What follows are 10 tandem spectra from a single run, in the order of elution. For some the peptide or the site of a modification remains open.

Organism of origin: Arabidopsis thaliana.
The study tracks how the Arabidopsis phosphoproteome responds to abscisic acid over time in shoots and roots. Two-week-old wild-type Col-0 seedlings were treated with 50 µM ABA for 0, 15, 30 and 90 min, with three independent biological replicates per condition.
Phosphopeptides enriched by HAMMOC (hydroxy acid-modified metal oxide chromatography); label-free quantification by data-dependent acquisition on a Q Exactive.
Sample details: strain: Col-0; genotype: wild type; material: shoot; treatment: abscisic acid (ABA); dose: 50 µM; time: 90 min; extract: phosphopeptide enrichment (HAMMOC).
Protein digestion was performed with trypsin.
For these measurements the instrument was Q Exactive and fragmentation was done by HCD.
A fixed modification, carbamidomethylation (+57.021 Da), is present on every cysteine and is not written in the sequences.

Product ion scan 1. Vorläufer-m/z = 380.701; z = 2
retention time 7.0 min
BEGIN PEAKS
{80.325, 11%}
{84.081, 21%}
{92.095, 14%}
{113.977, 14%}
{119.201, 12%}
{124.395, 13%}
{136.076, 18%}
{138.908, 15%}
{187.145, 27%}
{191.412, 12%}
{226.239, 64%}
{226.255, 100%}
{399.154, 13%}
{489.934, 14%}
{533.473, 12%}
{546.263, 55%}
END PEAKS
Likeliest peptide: LTGAAGDR
Estimated confidence: low
Interpreted peaks:
BEGIN PEAKS
{80.325, 11%} (unknown)
{84.081, 21%} (unknown)
{92.095, 14%} (unknown)
{113.977, 14%} (unknown)
{119.201, 12%} (unknown)
{124.395, 13%} (unknown)
{136.076, 18%} (unknown)
{138.908, 15%} (unknown)
{187.145, 27%} (a2)
{191.412, 12%} (unknown)
{226.239, 64%} (unknown)
{226.255, 100%} (unknown)
{399.154, 13%} (unknown)
{489.934, 14%} (unknown)
{533.473, 12%} (unknown)
{546.263, 55%} (y6)
END PEAKS

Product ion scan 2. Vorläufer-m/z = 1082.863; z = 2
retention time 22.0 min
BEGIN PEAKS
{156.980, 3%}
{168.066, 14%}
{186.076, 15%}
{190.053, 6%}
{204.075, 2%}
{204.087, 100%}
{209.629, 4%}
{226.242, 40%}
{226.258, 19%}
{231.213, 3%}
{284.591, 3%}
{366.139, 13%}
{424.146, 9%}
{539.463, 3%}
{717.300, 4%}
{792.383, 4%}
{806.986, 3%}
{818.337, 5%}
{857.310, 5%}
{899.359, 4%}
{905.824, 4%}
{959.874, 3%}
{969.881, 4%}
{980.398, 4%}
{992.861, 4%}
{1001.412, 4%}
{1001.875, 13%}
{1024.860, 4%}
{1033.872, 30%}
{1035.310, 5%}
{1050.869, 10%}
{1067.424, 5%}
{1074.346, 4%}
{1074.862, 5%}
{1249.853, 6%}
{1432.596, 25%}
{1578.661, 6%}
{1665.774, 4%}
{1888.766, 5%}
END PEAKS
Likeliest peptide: no reliable match

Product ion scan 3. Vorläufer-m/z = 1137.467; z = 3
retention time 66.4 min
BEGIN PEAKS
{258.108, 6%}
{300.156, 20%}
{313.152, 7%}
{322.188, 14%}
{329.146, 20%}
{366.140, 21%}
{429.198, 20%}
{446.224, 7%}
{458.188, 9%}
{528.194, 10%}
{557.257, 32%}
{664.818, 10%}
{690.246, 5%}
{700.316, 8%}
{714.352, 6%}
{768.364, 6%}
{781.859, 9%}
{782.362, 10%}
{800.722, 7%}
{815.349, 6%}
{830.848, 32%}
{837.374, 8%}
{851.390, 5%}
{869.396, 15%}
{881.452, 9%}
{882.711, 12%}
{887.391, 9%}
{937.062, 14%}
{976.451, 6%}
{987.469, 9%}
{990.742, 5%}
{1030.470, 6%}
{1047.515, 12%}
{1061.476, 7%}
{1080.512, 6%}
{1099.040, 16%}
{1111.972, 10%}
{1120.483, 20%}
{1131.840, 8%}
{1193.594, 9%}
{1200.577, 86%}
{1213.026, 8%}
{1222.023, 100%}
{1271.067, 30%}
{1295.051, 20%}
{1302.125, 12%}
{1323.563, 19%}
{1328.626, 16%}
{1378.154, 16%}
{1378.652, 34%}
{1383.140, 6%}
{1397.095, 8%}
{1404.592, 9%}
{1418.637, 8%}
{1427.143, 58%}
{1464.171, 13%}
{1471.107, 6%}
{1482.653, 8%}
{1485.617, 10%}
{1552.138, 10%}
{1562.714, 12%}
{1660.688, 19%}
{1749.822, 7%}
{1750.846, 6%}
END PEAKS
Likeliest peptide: M[Oxidation]LS[Phospho]LFFNFLTS[Phospho]CLWSSSSTTSHTYSDSK
Estimated confidence: very low
Runners-up: M[Oxidation]LS[Phospho]LFFNFLT[Phospho]SCLWSSSSTTSHTYSDSK, very low; M[Oxidation]LSLFFNFLT[Phospho]S[Phospho]CLWSSSSTTSHTYSDSK, very low
Interpreted peaks for the leading candidate:
BEGIN PEAKS
{258.108, 6%} (unknown)
{300.156, 20%} (unknown)
{313.152, 7%} (unknown)
{322.188, 14%} (unknown)
{329.146, 20%} (unknown)
{366.140, 21%} (unknown)
{429.198, 20%} (unknown)
{446.224, 7%} (unknown)
{458.188, 9%} (unknown)
{528.194, 10%} (unknown)
{557.257, 32%} (unknown)
{664.818, 10%} (unknown)
{690.246, 5%} (unknown)
{700.316, 8%} (unknown)
{714.352, 6%} (unknown)
{768.364, 6%} (unknown)
{781.859, 9%} (unknown)
{782.362, 10%} (unknown)
{800.722, 7%} (unknown)
{815.349, 6%} (unknown)
{830.848, 32%} (y15^2)
{837.374, 8%} (y7)
{851.390, 5%} (unknown)
{869.396, 15%} (unknown)
{881.452, 9%} (unknown)
{882.711, 12%} (unknown)
{887.391, 9%} (y16^2)
{937.062, 14%} (unknown)
{976.451, 6%} (unknown)
{987.469, 9%} (unknown)
{990.742, 5%} (unknown)
{1030.470, 6%} (unknown)
{1047.515, 12%} (unknown)
{1061.476, 7%} (unknown)
{1080.512, 6%} (unknown)
{1099.040, 16%} (unknown)
{1111.972, 10%} (unknown)
{1120.483, 20%} (unknown)
{1131.840, 8%} (unknown)
{1193.594, 9%} (unknown)
{1200.577, 86%} (unknown)
{1213.026, 8%} (unknown)
{1222.023, 100%} (unknown)
{1271.067, 30%} (unknown)
{1295.051, 20%} (unknown)
{1302.125, 12%} (unknown)
{1323.563, 19%} (unknown)
{1328.626, 16%} (unknown)
{1378.154, 16%} (unknown)
{1378.652, 34%} (unknown)
{1383.140, 6%} (unknown)
{1397.095, 8%} (unknown)
{1404.592, 9%} (unknown)
{1418.637, 8%} (unknown)
{1427.143, 58%} (unknown)
{1464.171, 13%} (unknown)
{1471.107, 6%} (unknown)
{1482.653, 8%} (unknown)
{1485.617, 10%} (unknown)
{1552.138, 10%} (unknown)
{1562.714, 12%} (unknown)
{1660.688, 19%} (y15)
{1749.822, 7%} (unknown)
{1750.846, 6%} (unknown)
END PEAKS

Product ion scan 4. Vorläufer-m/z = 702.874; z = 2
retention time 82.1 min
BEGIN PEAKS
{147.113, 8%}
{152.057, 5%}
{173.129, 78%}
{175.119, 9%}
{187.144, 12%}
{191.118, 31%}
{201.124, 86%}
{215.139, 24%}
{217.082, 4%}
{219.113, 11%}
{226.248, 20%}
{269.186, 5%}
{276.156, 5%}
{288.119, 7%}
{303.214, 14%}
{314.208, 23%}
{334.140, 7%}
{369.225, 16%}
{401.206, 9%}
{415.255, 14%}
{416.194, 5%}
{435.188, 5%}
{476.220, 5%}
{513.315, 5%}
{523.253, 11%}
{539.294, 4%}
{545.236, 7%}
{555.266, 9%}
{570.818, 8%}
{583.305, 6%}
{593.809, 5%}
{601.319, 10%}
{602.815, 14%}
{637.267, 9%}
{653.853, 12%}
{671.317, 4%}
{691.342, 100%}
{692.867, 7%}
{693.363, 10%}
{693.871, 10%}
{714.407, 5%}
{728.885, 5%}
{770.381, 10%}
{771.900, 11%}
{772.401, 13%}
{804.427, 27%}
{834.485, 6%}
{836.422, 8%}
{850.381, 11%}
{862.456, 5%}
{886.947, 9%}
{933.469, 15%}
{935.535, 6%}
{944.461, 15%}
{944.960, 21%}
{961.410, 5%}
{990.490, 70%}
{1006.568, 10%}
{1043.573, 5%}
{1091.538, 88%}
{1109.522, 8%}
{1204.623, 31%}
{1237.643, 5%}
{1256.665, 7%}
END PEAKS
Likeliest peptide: no peptide assigned

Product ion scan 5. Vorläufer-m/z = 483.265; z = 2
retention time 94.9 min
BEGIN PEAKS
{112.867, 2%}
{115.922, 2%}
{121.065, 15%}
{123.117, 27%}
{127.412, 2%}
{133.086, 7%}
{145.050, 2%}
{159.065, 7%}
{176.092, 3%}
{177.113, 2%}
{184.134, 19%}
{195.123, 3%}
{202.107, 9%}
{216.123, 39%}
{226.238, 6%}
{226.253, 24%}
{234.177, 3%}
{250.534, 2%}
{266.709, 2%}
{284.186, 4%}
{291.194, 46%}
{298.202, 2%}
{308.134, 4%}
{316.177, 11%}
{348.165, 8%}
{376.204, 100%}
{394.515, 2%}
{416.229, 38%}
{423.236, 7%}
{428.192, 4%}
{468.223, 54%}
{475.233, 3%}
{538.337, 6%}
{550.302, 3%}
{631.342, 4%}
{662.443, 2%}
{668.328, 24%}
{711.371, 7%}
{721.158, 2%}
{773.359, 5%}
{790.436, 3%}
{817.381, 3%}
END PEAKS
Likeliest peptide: unidentified

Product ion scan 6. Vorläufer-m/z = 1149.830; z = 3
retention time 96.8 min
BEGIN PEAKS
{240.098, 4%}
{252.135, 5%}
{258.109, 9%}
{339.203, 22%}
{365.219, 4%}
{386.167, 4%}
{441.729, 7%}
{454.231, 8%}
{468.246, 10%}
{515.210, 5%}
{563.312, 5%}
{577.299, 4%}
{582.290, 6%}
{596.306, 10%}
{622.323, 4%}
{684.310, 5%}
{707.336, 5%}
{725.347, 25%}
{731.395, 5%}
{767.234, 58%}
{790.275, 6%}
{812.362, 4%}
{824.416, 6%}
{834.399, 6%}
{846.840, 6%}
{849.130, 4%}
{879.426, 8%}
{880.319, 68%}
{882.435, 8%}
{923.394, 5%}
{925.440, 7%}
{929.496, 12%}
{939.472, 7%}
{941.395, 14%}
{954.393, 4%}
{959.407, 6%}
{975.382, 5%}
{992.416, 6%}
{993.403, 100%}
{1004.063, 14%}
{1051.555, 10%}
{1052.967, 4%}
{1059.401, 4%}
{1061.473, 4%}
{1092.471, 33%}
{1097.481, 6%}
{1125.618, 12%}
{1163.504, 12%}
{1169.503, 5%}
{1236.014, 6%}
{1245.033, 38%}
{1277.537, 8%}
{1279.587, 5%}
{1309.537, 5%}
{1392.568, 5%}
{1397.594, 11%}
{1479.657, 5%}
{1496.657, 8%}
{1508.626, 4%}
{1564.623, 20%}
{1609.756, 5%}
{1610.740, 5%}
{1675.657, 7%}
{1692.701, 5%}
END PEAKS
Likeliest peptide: no reliable match

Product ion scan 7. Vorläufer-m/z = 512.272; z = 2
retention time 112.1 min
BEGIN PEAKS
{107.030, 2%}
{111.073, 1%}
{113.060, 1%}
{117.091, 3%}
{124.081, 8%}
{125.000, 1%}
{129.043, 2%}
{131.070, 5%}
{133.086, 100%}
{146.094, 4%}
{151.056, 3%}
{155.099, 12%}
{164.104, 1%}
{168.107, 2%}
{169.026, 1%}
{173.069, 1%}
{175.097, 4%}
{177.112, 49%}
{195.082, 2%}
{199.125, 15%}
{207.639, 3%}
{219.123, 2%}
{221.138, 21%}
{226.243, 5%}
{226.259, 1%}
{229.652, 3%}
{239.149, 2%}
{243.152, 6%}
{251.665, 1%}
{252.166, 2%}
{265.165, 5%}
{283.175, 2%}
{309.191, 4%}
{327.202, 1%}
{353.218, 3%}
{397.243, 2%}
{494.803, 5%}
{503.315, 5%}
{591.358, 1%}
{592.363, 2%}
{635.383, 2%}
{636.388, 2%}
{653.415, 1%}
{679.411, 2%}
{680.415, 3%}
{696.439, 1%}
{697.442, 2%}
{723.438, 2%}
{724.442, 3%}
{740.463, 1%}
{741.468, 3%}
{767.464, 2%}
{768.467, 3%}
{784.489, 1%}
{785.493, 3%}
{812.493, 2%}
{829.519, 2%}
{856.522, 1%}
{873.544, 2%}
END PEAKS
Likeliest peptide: S[Phospho]AVIEIRR
Estimated confidence: low
Interpreted peaks:
BEGIN PEAKS
{107.030, 2%} (unknown)
{111.073, 1%} (unknown)
{113.060, 1%} (unknown)
{117.091, 3%} (unknown)
{124.081, 8%} (unknown)
{125.000, 1%} (unknown)
{129.043, 2%} (unknown)
{131.070, 5%} (unknown)
{133.086, 100%} (unknown)
{146.094, 4%} (unknown)
{151.056, 3%} (unknown)
{155.099, 12%} (unknown)
{164.104, 1%} (unknown)
{168.107, 2%} (unknown)
{169.026, 1%} (unknown)
{173.069, 1%} (unknown)
{175.097, 4%} (unknown)
{177.112, 49%} (unknown)
{195.082, 2%} (unknown)
{199.125, 15%} (unknown)
{207.639, 3%} (unknown)
{219.123, 2%} (unknown)
{221.138, 21%} (unknown)
{226.243, 5%} (unknown)
{226.259, 1%} (unknown)
{229.652, 3%} (unknown)
{239.149, 2%} (unknown)
{243.152, 6%} (unknown)
{251.665, 1%} (unknown)
{252.166, 2%} (unknown)
{265.165, 5%} (unknown)
{283.175, 2%} (unknown)
{309.191, 4%} (unknown)
{327.202, 1%} (unknown)
{353.218, 3%} (b4-H3PO4)
{397.243, 2%} (unknown)
{494.803, 5%} (unknown)
{503.315, 5%} (unknown)
{591.358, 1%} (unknown)
{592.363, 2%} (unknown)
{635.383, 2%} (unknown)
{636.388, 2%} (unknown)
{653.415, 1%} (unknown)
{679.411, 2%} (unknown)
{680.415, 3%} (unknown)
{696.439, 1%} (unknown)
{697.442, 2%} (unknown)
{723.438, 2%} (unknown)
{724.442, 3%} (unknown)
{740.463, 1%} (unknown)
{741.468, 3%} (unknown)
{767.464, 2%} (unknown)
{768.467, 3%} (y6-NH3)
{784.489, 1%} (unknown)
{785.493, 3%} (y6)
{812.493, 2%} (unknown)
{829.519, 2%} (unknown)
{856.522, 1%} (y7)
{873.544, 2%} (unknown)
END PEAKS

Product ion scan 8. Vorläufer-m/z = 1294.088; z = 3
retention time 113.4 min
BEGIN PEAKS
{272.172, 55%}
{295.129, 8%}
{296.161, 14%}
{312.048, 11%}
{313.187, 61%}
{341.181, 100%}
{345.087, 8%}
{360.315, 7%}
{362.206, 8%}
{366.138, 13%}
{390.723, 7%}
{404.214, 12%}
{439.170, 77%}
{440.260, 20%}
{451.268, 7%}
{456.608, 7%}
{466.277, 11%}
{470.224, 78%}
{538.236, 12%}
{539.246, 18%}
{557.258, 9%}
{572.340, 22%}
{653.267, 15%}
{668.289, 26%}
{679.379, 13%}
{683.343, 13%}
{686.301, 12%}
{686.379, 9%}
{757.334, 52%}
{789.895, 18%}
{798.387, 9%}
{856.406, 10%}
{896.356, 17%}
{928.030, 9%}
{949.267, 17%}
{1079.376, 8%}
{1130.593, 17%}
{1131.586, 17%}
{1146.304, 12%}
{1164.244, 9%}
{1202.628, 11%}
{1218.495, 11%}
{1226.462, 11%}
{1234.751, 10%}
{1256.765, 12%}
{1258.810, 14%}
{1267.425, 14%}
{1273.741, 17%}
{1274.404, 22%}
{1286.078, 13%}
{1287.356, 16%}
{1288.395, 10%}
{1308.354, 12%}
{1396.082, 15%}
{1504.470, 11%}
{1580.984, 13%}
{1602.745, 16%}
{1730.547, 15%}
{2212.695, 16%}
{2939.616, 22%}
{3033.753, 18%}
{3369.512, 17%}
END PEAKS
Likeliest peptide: none found

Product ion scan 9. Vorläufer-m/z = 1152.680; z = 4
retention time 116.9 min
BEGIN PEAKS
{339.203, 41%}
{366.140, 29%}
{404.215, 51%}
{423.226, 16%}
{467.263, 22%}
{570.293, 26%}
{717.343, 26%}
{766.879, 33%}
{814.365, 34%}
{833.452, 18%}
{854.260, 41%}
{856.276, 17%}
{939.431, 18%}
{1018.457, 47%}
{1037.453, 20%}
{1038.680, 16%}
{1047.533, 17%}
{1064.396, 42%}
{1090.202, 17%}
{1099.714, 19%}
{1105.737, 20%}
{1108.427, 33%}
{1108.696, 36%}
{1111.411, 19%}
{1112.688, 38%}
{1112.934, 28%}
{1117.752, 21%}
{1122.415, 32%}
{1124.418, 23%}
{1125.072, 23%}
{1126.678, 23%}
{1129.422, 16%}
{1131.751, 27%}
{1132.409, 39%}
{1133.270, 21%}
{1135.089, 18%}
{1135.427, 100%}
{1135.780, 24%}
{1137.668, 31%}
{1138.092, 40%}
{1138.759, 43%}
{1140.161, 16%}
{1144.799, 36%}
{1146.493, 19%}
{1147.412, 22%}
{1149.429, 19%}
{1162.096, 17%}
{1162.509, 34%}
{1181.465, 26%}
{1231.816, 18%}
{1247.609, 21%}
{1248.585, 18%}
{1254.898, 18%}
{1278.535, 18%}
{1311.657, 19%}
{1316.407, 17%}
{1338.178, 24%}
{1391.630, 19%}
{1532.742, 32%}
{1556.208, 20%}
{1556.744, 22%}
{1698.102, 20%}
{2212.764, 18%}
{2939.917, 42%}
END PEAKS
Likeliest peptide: no reliable match

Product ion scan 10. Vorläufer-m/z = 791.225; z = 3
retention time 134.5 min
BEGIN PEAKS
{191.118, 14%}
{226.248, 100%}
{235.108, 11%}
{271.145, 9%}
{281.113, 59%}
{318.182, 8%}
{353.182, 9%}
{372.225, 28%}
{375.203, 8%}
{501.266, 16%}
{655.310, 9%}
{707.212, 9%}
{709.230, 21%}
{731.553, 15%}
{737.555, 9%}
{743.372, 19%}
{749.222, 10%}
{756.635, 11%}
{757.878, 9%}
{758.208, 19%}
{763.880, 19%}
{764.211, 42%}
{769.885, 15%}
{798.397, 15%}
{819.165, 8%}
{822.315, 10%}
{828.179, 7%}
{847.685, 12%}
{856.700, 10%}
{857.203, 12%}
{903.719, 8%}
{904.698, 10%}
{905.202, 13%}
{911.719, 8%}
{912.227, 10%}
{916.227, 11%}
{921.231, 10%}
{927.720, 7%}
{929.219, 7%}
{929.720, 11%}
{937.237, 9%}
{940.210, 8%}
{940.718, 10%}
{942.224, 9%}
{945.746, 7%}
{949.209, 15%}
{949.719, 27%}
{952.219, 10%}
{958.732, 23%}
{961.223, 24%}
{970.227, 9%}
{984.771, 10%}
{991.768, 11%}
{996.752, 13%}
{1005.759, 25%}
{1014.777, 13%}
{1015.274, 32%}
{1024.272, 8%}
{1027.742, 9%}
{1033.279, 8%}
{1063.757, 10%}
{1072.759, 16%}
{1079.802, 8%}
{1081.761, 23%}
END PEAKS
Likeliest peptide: no confident match